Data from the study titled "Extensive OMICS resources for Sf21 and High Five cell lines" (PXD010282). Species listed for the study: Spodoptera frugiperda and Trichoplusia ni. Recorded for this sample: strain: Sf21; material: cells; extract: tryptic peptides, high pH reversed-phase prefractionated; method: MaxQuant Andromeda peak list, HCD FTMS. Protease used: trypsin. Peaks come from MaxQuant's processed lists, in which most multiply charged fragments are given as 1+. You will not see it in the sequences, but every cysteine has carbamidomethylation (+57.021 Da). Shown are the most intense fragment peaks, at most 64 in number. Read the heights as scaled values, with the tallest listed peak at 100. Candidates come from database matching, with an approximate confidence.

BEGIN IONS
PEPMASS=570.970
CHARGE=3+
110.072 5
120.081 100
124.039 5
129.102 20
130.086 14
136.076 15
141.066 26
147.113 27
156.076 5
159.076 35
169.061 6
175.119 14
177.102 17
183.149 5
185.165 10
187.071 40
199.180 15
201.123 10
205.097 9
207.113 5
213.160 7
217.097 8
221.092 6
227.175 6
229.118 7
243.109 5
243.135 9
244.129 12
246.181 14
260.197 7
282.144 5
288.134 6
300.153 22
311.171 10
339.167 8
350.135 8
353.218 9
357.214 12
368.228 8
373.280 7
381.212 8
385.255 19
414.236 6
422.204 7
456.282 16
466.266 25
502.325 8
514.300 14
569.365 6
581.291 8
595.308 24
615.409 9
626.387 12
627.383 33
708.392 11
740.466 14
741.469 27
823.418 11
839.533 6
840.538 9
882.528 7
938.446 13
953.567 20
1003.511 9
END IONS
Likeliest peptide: KDIVLGFDDLEGYVK
Assignment confidence: very high
PTMs: none
Formula: C79H123N17O25
Calculated monoisotopic mass: 1709.8876 Da
Share of listed intensity explained: 43%
Fragment annotation: [(120.081, "imm F"), (129.102, "y(1)-H2O"), (130.086, "y(1)-NH3"), (136.076, "imm Y"), (147.113, "y(1)"), (244.129, "b(2)"), (246.181, "y(2)"), (282.144, "int. LEG-H2O"), (300.153, "int. LEG"), (350.135, "int. EGY"), (357.214, "b(3)"), (456.282, "b(4)"), (466.266, "y(4)"), (569.365, "b(5)"), (595.308, "y(5)"), (626.387, "b(6)"), (708.392, "y(6)"), (823.418, "y(7)"), (938.446, "y(8)"), (1003.511, "b(9)")]